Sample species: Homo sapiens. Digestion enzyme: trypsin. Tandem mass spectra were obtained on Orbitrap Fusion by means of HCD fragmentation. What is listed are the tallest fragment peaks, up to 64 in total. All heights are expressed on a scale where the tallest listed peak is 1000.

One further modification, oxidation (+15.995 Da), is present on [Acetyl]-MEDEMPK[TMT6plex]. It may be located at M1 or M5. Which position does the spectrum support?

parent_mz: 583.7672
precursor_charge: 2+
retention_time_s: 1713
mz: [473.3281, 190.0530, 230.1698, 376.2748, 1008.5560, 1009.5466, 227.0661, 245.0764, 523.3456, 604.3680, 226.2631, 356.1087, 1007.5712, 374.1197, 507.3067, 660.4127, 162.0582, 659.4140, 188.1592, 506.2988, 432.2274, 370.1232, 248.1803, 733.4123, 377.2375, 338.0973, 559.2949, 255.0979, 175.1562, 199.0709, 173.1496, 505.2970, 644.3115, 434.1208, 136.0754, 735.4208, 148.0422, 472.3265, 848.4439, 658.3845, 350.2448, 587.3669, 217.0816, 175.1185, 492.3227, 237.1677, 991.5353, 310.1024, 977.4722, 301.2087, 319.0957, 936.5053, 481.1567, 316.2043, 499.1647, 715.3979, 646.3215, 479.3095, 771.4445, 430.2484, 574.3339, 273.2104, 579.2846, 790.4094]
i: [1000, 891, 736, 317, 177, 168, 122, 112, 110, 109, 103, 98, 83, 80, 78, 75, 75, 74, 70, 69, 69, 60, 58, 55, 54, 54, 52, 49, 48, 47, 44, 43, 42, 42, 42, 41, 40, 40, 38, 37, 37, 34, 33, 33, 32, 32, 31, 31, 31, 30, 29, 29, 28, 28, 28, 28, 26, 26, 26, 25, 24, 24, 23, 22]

Checked against b1 at 190.0530, y3 at 604.3680 and y4 at 733.4123: M1 fits, no fit for M5. Localized to M1: [Acetyl]-M[Oxidation]EDEMPK[TMT6plex].

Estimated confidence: high, 99%
Fragment annotation:
162.0582	a1
190.0530	b1
217.0816	ED-CO internal
227.0661	ED-H2O internal
230.1698	whole tag
245.0764	ED internal
255.0979	b2-CH4SO
319.0957	b2
356.1087	EDE-H2O internal
370.1232	b3-CH4SO
374.1197	EDE internal
376.2748	y1
434.1208	b3
473.3281	y2
499.1647	b4-CH4SO
604.3680	y3
715.3979	y4-H2O
733.4123	y4
848.4439	y5
977.4722	y6